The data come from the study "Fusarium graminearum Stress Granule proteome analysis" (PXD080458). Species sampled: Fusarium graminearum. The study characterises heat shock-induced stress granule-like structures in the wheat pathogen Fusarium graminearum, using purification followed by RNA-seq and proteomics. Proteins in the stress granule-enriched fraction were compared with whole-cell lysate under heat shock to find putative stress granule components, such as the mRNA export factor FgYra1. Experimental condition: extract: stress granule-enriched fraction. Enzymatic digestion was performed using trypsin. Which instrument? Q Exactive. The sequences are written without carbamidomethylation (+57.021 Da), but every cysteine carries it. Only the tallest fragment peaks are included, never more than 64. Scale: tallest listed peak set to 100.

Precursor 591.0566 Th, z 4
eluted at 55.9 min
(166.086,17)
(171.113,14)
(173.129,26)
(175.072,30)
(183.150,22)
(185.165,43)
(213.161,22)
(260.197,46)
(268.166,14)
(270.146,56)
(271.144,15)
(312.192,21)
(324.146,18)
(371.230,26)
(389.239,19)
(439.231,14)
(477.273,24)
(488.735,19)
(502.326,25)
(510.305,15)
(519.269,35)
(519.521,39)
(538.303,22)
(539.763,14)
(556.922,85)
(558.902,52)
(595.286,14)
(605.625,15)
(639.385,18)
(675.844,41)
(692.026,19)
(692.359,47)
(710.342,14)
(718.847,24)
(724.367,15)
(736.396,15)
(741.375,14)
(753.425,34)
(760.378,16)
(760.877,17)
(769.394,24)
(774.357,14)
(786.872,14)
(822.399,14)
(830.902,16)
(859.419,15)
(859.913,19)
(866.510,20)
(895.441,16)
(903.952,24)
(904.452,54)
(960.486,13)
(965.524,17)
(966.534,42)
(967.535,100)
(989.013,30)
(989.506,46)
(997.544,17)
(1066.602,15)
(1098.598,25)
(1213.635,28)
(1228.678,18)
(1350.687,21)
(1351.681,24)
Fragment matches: 260.197 (y2), 389.239 (y3), 502.326 (y4), 639.385 (y5), 753.425 (y6), 866.510 (y7), 997.544 (y8), 1098.598 (y9), 1213.635 (y10), 1350.687 (y11), 675.844 (y11^2), 903.952 (y15^2), 960.486 (y16^2), 989.013 (y17^2), 692.026 (y18^3), 519.269 (y18^4), 175.072 (b2), 371.230 (y3-H2O), 736.396 (y6-NH3), 760.378 (y12-NH3^2), 895.441 (y15-NH3^2), 270.146 (b3-H2O), 268.166 (int LPG), 439.231 (int PGIGN), 538.303 (int PGIGNV), 519.521 (y18^4 isotope), 692.359 (y18^3 isotope), 760.877 (y12-NH3^2 isotope), 989.506 (y17^2 isotope), 1351.681 (y11 isotope)
Peptide: SSLPGIGNVWHDTMINHLELK (prob. 99%)
Calculated monoisotopic mass: 2360.1947 Da; Matched intensity: 48%; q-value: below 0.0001; Protein match: Aminoglycoside phosphotransferase domain-containing protein (FUG_LOCUS477404, A0A2H3H3I7); Order not fixed by the main ion series: G7-W10, L20-K21